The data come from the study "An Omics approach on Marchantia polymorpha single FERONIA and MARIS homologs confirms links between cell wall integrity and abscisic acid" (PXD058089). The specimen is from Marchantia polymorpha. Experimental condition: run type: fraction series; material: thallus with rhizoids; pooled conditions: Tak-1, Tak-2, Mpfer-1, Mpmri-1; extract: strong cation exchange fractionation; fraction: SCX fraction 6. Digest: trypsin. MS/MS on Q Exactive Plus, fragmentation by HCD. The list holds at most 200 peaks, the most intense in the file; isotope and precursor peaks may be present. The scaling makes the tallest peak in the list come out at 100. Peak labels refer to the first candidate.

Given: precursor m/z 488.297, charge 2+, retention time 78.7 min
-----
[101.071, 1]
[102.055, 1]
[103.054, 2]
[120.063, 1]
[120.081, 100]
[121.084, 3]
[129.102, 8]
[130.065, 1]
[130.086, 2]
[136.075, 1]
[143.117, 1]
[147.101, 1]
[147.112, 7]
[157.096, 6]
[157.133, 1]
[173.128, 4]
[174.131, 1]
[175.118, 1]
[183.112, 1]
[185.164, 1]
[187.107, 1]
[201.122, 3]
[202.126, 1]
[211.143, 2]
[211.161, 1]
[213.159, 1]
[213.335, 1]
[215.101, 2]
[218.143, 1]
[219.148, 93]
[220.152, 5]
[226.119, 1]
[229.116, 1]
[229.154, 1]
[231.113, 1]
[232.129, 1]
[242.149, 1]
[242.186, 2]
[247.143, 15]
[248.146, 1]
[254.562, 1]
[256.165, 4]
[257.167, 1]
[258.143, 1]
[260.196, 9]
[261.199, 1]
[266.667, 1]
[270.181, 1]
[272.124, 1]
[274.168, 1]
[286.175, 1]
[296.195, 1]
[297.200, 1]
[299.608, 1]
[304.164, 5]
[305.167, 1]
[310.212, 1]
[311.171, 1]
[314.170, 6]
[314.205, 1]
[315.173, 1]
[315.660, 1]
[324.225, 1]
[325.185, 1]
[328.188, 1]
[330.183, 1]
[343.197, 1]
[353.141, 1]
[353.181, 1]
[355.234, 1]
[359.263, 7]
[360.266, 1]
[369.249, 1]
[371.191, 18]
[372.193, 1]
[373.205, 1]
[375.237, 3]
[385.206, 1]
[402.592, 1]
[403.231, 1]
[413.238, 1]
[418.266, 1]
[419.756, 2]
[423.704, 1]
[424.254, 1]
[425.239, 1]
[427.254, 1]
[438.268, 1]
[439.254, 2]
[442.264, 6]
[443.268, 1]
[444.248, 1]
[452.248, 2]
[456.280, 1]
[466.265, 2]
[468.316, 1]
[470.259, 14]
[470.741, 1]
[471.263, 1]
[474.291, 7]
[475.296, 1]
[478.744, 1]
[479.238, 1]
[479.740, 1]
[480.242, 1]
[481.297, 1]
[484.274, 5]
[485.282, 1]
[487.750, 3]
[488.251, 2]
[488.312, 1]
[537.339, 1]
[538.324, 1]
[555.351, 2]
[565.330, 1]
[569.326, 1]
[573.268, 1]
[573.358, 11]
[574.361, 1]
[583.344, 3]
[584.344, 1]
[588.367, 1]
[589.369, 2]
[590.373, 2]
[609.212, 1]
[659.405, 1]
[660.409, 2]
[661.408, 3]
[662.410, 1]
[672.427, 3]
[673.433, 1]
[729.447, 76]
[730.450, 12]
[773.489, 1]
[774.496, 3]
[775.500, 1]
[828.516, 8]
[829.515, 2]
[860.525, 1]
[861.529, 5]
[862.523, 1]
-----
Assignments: 147.11 is y1, 260.20 is y2, 359.26 is y3, 474.29 is y4, 573.36 is y5, 672.43 is y6, 729.45 is y7, 828.52 is y8, 247.14 is b2, 304.16 is b3, 403.23 is b4, 129.10 is y1-H2O, 130.09 is y1-NH3, 242.19 is y2-H2O, 456.28 is y4-H2O, 555.35 is y5-H2O, 219.15 is a2, 375.24 is a4, 157.10 is internal VG, 185.16 is internal VL-CO, 187.11 is internal VD-CO, 213.16 is internal VL, 215.10 is internal VD, 256.17 is internal VGV, 314.17 is internal VVD, 328.19 is internal DVL, 355.23 is internal VGVV, 371.19 is internal GVVD, 413.24 is internal VVDV, 427.25 is internal VDVL, 120.08 is imm(F), 121.08 is imm(F) 13C, 220.15 is a2 13C, 248.15 is b2 13C, 257.17 is internal VGV 13C, 261.20 is y2 13C, 305.17 is b3 13C, 315.17 is internal VVD 13C, 360.27 is y3 13C, 372.19 is internal GVVD 13C, 475.30 is y4 13C, 574.36 is y5 13C, 673.43 is y6 13C, 730.45 is y7 13C, 829.52 is y8 13C
Putative peptide: FVGVVDVLK [99%]
Chemical formula: C47H78N10O12
Theoretical neutral mass: 974.5801 Da
Cleavages seen: 8 of 8
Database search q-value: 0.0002
Protein: ACT domain-containing protein (AXG93_3491s1010, A0A176VPN1)
Location: 860-868
Observed mass: 974.579 Da
Stretches of unproven order: none
Further peaks fit a co-eluting peptide: ISLAGLSLAK (2+, m/z 486.81): 201.12 is b2, 314.21 is b3, 418.27 is y4, 442.26 is b5, 588.37 is y6, 659.41 is y7